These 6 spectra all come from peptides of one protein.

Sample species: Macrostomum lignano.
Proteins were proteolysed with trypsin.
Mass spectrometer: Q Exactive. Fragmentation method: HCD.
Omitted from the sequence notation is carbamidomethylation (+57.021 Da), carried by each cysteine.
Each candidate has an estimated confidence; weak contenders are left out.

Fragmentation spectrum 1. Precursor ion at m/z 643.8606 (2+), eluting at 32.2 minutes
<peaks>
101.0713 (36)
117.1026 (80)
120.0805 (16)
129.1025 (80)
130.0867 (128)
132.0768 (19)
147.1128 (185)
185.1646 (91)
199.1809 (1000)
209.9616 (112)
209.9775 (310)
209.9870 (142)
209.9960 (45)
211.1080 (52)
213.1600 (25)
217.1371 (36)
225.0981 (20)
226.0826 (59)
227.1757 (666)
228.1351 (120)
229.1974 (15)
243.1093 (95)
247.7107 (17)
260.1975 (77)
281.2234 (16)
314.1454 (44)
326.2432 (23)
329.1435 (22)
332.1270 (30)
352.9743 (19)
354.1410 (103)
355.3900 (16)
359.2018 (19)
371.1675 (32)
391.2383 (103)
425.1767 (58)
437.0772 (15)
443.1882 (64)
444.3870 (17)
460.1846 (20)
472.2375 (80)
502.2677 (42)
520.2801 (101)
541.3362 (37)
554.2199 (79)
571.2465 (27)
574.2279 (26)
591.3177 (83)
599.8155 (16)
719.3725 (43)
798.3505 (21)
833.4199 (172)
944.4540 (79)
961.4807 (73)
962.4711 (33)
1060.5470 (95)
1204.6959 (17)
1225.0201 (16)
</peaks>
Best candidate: LLVQNQAEMIK
ID confidence: 99%
Labelled peaks:
<peaks>
101.0713 (36) = imm(Q)
117.1026 (80) = n/a
120.0805 (16) = n/a
129.1025 (80) = y1-H2O+
130.0867 (128) = y1-NH3+
132.0768 (19) = n/a
147.1128 (185) = y1+
185.1646 (91) = LV-CO internal
199.1809 (1000) = a2+
209.9616 (112) = n/a
209.9775 (310) = n/a
209.9870 (142) = n/a
209.9960 (45) = n/a
211.1080 (52) = n/a
213.1600 (25) = LV internal
217.1371 (36) = n/a
225.0981 (20) = n/a
226.0826 (59) = n/a
227.1757 (666) = b2+
228.1351 (120) = VQ internal
229.1974 (15) = n/a
243.1093 (95) = QN internal
247.7107 (17) = n/a
260.1975 (77) = y2+
281.2234 (16) = n/a
314.1454 (44) = NQA internal
326.2432 (23) = b3+
329.1435 (22) = QAE internal
332.1270 (30) = AEM internal
352.9743 (19) = n/a
354.1410 (103) = n/a
355.3900 (16) = n/a
359.2018 (19) = n/a
371.1675 (32) = QNQ internal
391.2383 (103) = y3+
425.1767 (58) = n/a
437.0772 (15) = n/a
443.1882 (64) = NQAE internal
444.3870 (17) = n/a
460.1846 (20) = QAEM internal
472.2375 (80) = y8-H2O++
502.2677 (42) = y4-H2O+
520.2801 (101) = y4+
541.3362 (37) = n/a
554.2199 (79) = n/a
571.2465 (27) = n/a
574.2279 (26) = n/a
591.3177 (83) = y5+
599.8155 (16) = n/a
719.3725 (43) = y6+
798.3505 (21) = n/a
833.4199 (172) = y7+
944.4540 (79) = y8-NH3+
961.4807 (73) = y8+
962.4711 (33) = n/a
1060.5470 (95) = y9+
1204.6959 (17) = n/a
1225.0201 (16) = n/a
</peaks>

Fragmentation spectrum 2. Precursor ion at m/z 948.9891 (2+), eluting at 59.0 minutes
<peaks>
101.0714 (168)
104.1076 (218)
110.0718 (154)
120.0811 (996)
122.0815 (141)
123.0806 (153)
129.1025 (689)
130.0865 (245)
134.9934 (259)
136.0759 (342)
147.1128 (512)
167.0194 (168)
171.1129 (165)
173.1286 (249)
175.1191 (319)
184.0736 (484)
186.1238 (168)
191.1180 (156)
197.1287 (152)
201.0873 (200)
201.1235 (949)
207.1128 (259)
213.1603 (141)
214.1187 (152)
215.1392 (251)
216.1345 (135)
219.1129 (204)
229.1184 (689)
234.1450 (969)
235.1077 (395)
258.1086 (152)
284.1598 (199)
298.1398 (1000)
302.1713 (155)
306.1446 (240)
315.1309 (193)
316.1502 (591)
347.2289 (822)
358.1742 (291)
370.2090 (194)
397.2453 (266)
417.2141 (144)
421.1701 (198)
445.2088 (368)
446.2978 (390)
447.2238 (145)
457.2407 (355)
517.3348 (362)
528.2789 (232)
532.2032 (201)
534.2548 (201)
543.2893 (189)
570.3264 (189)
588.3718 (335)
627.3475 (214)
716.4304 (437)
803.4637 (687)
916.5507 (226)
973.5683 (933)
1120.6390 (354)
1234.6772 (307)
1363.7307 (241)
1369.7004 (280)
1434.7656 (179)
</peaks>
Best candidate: DLSFAENFGLSGAAAVISK
ID confidence: 99%
Labelled peaks:
<peaks>
101.0714 (168) = n/a
104.1076 (218) = n/a
110.0718 (154) = n/a
120.0811 (996) = imm(F)
122.0815 (141) = n/a
123.0806 (153) = n/a
129.1025 (689) = y1-H2O+
130.0865 (245) = y1-NH3+
134.9934 (259) = n/a
136.0759 (342) = n/a
147.1128 (512) = y1+
167.0194 (168) = n/a
171.1129 (165) = GL internal
173.1286 (249) = n/a
175.1191 (319) = n/a
184.0736 (484) = n/a
186.1238 (168) = n/a
191.1180 (156) = FA-CO internal
197.1287 (152) = n/a
201.0873 (200) = AE internal
201.1235 (949) = a2+
207.1128 (259) = SF-CO internal
213.1603 (141) = VI internal
214.1187 (152) = AAA internal
215.1392 (251) = n/a
216.1345 (135) = y2-H2O+
219.1129 (204) = FA internal
229.1184 (689) = b2+
234.1450 (969) = y2+
235.1077 (395) = SF internal
258.1086 (152) = n/a
284.1598 (199) = n/a
298.1398 (1000) = b3-H2O+
302.1713 (155) = n/a
306.1446 (240) = SFA internal
315.1309 (193) = AEN internal
316.1502 (591) = b3+
347.2289 (822) = y3+
358.1742 (291) = n/a
370.2090 (194) = n/a
397.2453 (266) = n/a
417.2141 (144) = n/a
421.1701 (198) = n/a
445.2088 (368) = b4-H2O+
446.2978 (390) = y4+
447.2238 (145) = n/a
457.2407 (355) = n/a
517.3348 (362) = y5+
528.2789 (232) = n/a
532.2032 (201) = n/a
534.2548 (201) = b5+
543.2893 (189) = n/a
570.3264 (189) = n/a
588.3718 (335) = y6+
627.3475 (214) = n/a
716.4304 (437) = y8+
803.4637 (687) = y9+
916.5507 (226) = y10+
973.5683 (933) = y11+
1120.6390 (354) = y12+
1234.6772 (307) = y13+
1363.7307 (241) = y14+
1369.7004 (280) = n/a
1434.7656 (179) = y15+
</peaks>

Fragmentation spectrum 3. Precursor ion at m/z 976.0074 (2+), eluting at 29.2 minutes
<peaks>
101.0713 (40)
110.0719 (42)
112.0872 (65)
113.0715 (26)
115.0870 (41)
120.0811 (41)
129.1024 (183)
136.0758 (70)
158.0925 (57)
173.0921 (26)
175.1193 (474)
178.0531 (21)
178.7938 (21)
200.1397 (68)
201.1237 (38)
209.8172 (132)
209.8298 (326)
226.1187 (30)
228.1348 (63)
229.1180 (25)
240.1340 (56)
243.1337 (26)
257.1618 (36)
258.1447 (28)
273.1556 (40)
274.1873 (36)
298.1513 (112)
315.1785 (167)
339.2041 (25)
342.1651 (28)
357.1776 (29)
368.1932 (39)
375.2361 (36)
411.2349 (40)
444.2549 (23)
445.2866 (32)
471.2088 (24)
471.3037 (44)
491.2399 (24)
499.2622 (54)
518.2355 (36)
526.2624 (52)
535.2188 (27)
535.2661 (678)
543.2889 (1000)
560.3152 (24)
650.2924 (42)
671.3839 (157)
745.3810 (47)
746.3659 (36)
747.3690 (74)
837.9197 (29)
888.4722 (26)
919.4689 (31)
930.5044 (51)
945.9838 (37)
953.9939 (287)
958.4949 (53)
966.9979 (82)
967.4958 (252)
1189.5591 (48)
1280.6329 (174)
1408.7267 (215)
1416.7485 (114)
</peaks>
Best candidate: TGRLDKPYTGVIDCTVR
ID confidence: 99%
Labelled peaks:
<peaks>
101.0713 (40) = n/a
110.0719 (42) = n/a
112.0872 (65) = imm(R-NH3)
113.0715 (26) = n/a
115.0870 (41) = n/a
120.0811 (41) = n/a
129.1024 (183) = n/a
136.0758 (70) = imm(Y)
158.0925 (57) = y1-NH3+
173.0921 (26) = n/a
175.1193 (474) = y1+
178.0531 (21) = n/a
178.7938 (21) = n/a
200.1397 (68) = n/a
201.1237 (38) = TV internal
209.8172 (132) = n/a
209.8298 (326) = n/a
226.1187 (30) = n/a
228.1348 (63) = n/a
229.1180 (25) = LD internal
240.1340 (56) = TGV-H2O internal
243.1337 (26) = n/a
257.1618 (36) = y2-NH3+
258.1447 (28) = TGV internal
273.1556 (40) = n/a
274.1873 (36) = y2+
298.1513 (112) = b3-NH3+
315.1785 (167) = b3+
339.2041 (25) = n/a
342.1651 (28) = n/a
357.1776 (29) = n/a
368.1932 (39) = n/a
375.2361 (36) = y3+
411.2349 (40) = b4-NH3+
444.2549 (23) = n/a
445.2866 (32) = n/a
471.2088 (24) = n/a
471.3037 (44) = n/a
491.2399 (24) = n/a
499.2622 (54) = n/a
518.2355 (36) = y4-NH3+
526.2624 (52) = b5-NH3+
535.2188 (27) = n/a
535.2661 (678) = y4+
543.2889 (1000) = b5+
560.3152 (24) = n/a
650.2924 (42) = y5+
671.3839 (157) = b6+
745.3810 (47) = n/a
746.3659 (36) = n/a
747.3690 (74) = n/a
837.9197 (29) = n/a
888.4722 (26) = n/a
919.4689 (31) = y8+
930.5044 (51) = n/a
945.9838 (37) = n/a
953.9939 (287) = n/a
958.4949 (53) = n/a
966.9979 (82) = parent-H2O++
967.4958 (252) = parent-NH3++
1189.5591 (48) = n/a
1280.6329 (174) = y11+
1408.7267 (215) = y12+
1416.7485 (114) = b13+
</peaks>

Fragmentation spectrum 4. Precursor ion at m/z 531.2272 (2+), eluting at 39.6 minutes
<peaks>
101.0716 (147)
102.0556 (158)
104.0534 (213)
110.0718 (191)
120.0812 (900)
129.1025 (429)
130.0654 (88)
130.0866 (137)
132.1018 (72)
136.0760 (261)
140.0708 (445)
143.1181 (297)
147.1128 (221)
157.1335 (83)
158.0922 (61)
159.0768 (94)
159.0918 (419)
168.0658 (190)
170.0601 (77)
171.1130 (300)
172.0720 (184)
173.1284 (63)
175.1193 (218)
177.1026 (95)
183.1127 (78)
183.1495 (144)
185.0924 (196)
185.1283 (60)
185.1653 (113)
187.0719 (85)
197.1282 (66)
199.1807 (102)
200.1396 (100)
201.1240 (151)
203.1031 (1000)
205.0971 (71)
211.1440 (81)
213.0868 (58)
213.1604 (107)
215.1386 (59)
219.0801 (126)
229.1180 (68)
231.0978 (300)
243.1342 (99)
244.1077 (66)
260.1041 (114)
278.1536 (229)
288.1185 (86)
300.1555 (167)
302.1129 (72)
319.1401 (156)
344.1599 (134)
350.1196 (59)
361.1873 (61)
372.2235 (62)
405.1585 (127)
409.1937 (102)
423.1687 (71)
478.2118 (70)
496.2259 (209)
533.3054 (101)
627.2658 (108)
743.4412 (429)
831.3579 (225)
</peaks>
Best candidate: TEGFMSMMK
ID confidence: 99%
Labelled peaks:
<peaks>
101.0716 (147) = n/a
102.0556 (158) = imm(E)
104.0534 (213) = imm(M)
110.0718 (191) = n/a
120.0812 (900) = imm(F)
129.1025 (429) = y1-H2O+
130.0654 (88) = n/a
130.0866 (137) = y1-NH3+
132.1018 (72) = n/a
136.0760 (261) = n/a
140.0708 (445) = n/a
143.1181 (297) = n/a
147.1128 (221) = y1+
157.1335 (83) = n/a
158.0922 (61) = n/a
159.0768 (94) = n/a
159.0918 (419) = n/a
168.0658 (190) = n/a
170.0601 (77) = n/a
171.1130 (300) = n/a
172.0720 (184) = n/a
173.1284 (63) = n/a
175.1193 (218) = n/a
177.1026 (95) = n/a
183.1127 (78) = n/a
183.1495 (144) = n/a
185.0924 (196) = n/a
185.1283 (60) = n/a
185.1653 (113) = n/a
187.0719 (85) = n/a
197.1282 (66) = n/a
199.1807 (102) = n/a
200.1396 (100) = n/a
201.1240 (151) = n/a
203.1031 (1000) = a2+
205.0971 (71) = n/a
211.1440 (81) = n/a
213.0868 (58) = b2-H2O+
213.1604 (107) = n/a
215.1386 (59) = n/a
219.0801 (126) = n/a
229.1180 (68) = n/a
231.0978 (300) = b2+
243.1342 (99) = n/a
244.1077 (66) = n/a
260.1041 (114) = n/a
278.1536 (229) = y2+
288.1185 (86) = b3+
300.1555 (167) = n/a
302.1129 (72) = n/a
319.1401 (156) = n/a
344.1599 (134) = n/a
350.1196 (59) = MSM internal
361.1873 (61) = n/a
372.2235 (62) = n/a
405.1585 (127) = n/a
409.1937 (102) = y3+
423.1687 (71) = GFMS internal
478.2118 (70) = y4-H2O+
496.2259 (209) = y4+
533.3054 (101) = n/a
627.2658 (108) = y5+
743.4412 (429) = n/a
831.3579 (225) = y7+
</peaks>

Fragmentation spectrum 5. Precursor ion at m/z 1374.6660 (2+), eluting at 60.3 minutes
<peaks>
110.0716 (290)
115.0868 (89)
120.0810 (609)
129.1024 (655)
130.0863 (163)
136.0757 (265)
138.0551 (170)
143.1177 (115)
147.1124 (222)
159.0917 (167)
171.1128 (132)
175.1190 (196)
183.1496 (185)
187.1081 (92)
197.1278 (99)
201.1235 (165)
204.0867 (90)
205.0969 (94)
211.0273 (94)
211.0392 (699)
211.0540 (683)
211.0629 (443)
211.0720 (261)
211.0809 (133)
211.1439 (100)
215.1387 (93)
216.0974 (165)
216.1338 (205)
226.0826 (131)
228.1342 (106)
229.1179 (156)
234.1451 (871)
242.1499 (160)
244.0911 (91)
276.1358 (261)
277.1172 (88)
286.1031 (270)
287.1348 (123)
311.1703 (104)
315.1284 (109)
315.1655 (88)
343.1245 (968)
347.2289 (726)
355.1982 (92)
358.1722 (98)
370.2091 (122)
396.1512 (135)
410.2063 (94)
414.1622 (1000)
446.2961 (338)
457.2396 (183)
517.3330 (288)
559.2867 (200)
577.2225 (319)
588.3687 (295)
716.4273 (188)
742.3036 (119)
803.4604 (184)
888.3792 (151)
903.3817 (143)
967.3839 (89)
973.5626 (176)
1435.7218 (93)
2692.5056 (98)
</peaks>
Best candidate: [Acetyl]-GEGGAYM[Oxidation]KDLSFAENFGLSGAAAVISK
ID confidence: 99%
Labelled peaks:
<peaks>
110.0716 (290) = n/a
115.0868 (89) = n/a
120.0810 (609) = imm(F)
129.1024 (655) = y1-H2O+
130.0863 (163) = y1-NH3+
136.0757 (265) = imm(Y)
138.0551 (170) = n/a
143.1177 (115) = GL-CO internal
147.1124 (222) = y1+
159.0917 (167) = n/a
171.1128 (132) = GL internal
175.1190 (196) = n/a
183.1496 (185) = n/a
187.1081 (92) = n/a
197.1278 (99) = n/a
201.1235 (165) = LS internal
204.0867 (90) = n/a
205.0969 (94) = FG internal
211.0273 (94) = n/a
211.0392 (699) = n/a
211.0540 (683) = n/a
211.0629 (443) = n/a
211.0720 (261) = b2-H2O+
211.0809 (133) = n/a
211.1439 (100) = n/a
215.1387 (93) = n/a
216.0974 (165) = SGA internal
216.1338 (205) = y2-H2O+
226.0826 (131) = EN-H2O internal
228.1342 (106) = n/a
229.1179 (156) = DL internal
234.1451 (871) = y2+
242.1499 (160) = AAV internal
244.0911 (91) = EN internal
276.1358 (261) = M[Oxidation]K internal
277.1172 (88) = n/a
286.1031 (270) = b3+
287.1348 (123) = SGAA internal
311.1703 (104) = n/a
315.1284 (109) = a4+
315.1655 (88) = GLSG internal
343.1245 (968) = b4+
347.2289 (726) = y3+
355.1982 (92) = n/a
358.1722 (98) = n/a
370.2091 (122) = n/a
396.1512 (135) = b5-H2O+
410.2063 (94) = n/a
414.1622 (1000) = b5+
446.2961 (338) = y4+
457.2396 (183) = n/a
517.3330 (288) = y5+
559.2867 (200) = n/a
577.2225 (319) = b6+
588.3687 (295) = y6+
716.4273 (188) = y8+
742.3036 (119) = n/a
803.4604 (184) = y9+
888.3792 (151) = b16++
903.3817 (143) = b9-CH4SO+
967.3839 (89) = b9+
973.5626 (176) = y11+
1435.7218 (93) = n/a
2692.5056 (98) = n/a
</peaks>

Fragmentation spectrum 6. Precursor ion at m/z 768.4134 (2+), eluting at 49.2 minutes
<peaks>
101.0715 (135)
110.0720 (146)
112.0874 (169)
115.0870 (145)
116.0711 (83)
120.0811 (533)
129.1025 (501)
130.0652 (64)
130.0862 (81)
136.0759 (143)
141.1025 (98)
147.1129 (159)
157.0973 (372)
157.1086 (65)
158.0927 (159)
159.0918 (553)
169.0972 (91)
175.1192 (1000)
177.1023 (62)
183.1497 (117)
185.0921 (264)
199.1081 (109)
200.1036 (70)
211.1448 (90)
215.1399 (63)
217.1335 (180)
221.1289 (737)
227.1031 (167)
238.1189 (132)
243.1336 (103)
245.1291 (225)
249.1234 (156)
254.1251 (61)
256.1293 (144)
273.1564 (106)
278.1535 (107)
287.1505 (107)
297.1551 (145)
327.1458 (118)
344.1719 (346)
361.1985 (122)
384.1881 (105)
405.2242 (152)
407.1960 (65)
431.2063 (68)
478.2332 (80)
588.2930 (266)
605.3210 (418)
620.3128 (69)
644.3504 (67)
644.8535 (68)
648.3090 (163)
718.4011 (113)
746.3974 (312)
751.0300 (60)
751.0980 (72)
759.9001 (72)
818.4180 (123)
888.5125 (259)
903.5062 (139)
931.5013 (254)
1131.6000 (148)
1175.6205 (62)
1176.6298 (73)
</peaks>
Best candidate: TFRNEGLLPFWR
ID confidence: 90%
Labelled peaks:
<peaks>
101.0715 (135) = n/a
110.0720 (146) = n/a
112.0874 (169) = imm(R-NH3)
115.0870 (145) = n/a
116.0711 (83) = n/a
120.0811 (533) = imm(F)
129.1025 (501) = n/a
130.0652 (64) = n/a
130.0862 (81) = n/a
136.0759 (143) = n/a
141.1025 (98) = n/a
147.1129 (159) = n/a
157.0973 (372) = n/a
157.1086 (65) = y1-H2O+
158.0927 (159) = y1-NH3+
159.0918 (553) = imm(W)
169.0972 (91) = n/a
175.1192 (1000) = y1+
177.1023 (62) = n/a
183.1497 (117) = LP-CO internal
185.0921 (264) = n/a
199.1081 (109) = n/a
200.1036 (70) = n/a
211.1448 (90) = LP internal
215.1399 (63) = n/a
217.1335 (180) = PF-CO internal
221.1289 (737) = a2+
227.1031 (167) = n/a
238.1189 (132) = n/a
243.1336 (103) = n/a
245.1291 (225) = PF internal
249.1234 (156) = b2+
254.1251 (61) = n/a
256.1293 (144) = n/a
273.1564 (106) = n/a
278.1535 (107) = n/a
287.1505 (107) = n/a
297.1551 (145) = n/a
327.1458 (118) = n/a
344.1719 (346) = y2-NH3+
361.1985 (122) = y2+
384.1881 (105) = n/a
405.2242 (152) = b3+
407.1960 (65) = n/a
431.2063 (68) = PFW internal
478.2332 (80) = n/a
588.2930 (266) = y4-NH3+
605.3210 (418) = y4+
620.3128 (69) = a5+
644.3504 (67) = y10++
644.8535 (68) = y10++ M+1
648.3090 (163) = b5+
718.4011 (113) = y5+
746.3974 (312) = n/a
751.0300 (60) = n/a
751.0980 (72) = n/a
759.9001 (72) = parent-NH3++
818.4180 (123) = b7+
888.5125 (259) = y7+
903.5062 (139) = a8+
931.5013 (254) = b8+
1131.6000 (148) = y9+
1175.6205 (62) = b10+
1176.6298 (73) = b10+ M+1
</peaks>
Likely co-fragmented peptide: SPAQMGQLMLAEMK, charge 2, m/z 767.87; its peaks: 147.1129 [y1+], 185.0921 [b2+], 256.1293 [b3+], 278.1535 [y2+], 384.1881 [b4+], 407.1960 [y3+], 478.2332 [y4+]

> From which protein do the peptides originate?
ADP/ATP translocase (BOX15_Mlig015634g1, A0A267FYQ0).

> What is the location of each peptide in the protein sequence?
GEGGAYMKDLSFAENFGLSGAAAVISK (2-28), DLSFAENFGLSGAAAVISK (10-28), LLVQNQAEMIK (39-49), TGRLDKPYTGVIDCTVR (50-66), TFRNEGLLPFWR (67-78), TEGFMSMMK (267-275).

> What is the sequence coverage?
The coverage comes to 76 of 312 residues, or 24%.